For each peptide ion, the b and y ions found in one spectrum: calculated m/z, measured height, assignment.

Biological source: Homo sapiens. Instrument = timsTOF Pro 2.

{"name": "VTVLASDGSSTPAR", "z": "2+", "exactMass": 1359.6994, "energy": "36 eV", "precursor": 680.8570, "productMz": [300.192, 343.209, 413.276, 444.257, 484.313, 531.289, 618.321, 675.342, 790.369, 877.401, 948.438, 1061.522, 1160.591, 1261.638], "I": [674, 548, 836, 614, 74, 444, 296, 422, 488, 999, 859, 266, 481, 148], "assignment": ["b(3)", "y(3)", "b(4)", "y(4)", "b(5)", "y(5)", "y(6)", "y(7)", "y(8)", "y(9)", "y(10)", "y(11)", "y(12)", "y(13)"]}

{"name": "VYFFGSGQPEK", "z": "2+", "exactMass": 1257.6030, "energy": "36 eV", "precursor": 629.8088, "productMz": [373.208, 558.288, 645.320, 702.342, 849.410, 996.479, 1159.542], "I": [503, 409, 999, 873, 322, 496, 165], "assignment": ["y(3)", "y(5)", "y(6)", "y(7)", "y(8)", "y(9)", "y(10)"]}

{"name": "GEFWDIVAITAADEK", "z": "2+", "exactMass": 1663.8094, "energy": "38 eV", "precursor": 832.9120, "productMz": [276.155, 462.219, 634.304, 635.246, 747.388, 748.330, 818.425, 847.398, 917.494, 918.436, 1030.578, 1031.520, 1132.567, 1145.605], "I": [999, 794, 410, 807, 753, 698, 958, 807, 917, 725, 958, 192, 506, 520], "assignment": ["y(2)", "y(4)", "y(6)", "b(5)", "y(7)", "b(6)", "y(8)", "b(7)", "y(9)", "b(8)", "y(10)", "b(9)", "b(10)", "y(11)"]}